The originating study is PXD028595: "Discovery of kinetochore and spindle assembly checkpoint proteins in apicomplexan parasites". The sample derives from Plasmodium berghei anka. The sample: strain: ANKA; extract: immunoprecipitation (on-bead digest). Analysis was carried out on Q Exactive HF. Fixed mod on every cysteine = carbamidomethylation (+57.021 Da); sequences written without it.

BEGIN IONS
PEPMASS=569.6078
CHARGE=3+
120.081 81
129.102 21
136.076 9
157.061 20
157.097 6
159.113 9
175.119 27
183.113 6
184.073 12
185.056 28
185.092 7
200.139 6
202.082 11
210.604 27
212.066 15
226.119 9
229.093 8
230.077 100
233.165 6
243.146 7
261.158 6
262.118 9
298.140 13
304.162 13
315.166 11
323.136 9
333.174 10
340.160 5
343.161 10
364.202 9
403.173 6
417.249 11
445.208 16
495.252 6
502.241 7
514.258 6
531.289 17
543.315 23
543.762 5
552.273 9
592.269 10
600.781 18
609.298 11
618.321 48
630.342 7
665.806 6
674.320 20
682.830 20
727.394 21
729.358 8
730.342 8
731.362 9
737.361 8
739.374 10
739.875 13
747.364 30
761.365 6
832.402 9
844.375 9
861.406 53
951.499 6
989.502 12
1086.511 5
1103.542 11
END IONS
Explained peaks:
y1 +R	175.12
y2 +E	304.16
y3 +L	417.25
y4 +N	531.29
y5 +S	618.32
y6 +E	747.36
y7 +N	861.41
y8 +K	989.50
y8^2	495.25
y9 +N	1103.54
y9^2	552.27
y10^2 +N	609.30
y11^2 +F	682.83
y12^2 +L	739.37
b2 +NN(deam)	230.08
b3 +L	343.16
y4-NH3	514.26
y6-H2O	729.36
y6-NH3	730.34
y7-NH3	844.38
y9-NH3	1086.51
y9-NH3^2	543.76
y10-NH3^2	600.78
y11-NH3^2	674.32
b2-H2O	212.07
a2	202.08
a3	315.17
internal NN	229.09
internal LF-CO	233.17
internal NK	243.15
internal LF	261.16
internal FN	262.12
Imm-F	120.08
y12^2 isotope	739.88
Likeliest peptide: NN(deam)LFNNKNESNLER (tentative, 60%) / N(deam)NLFNNKNESNLER (tentative, 40%)
The peaks do not settle the modification site.
Measured neutral mass: 1705.802 Da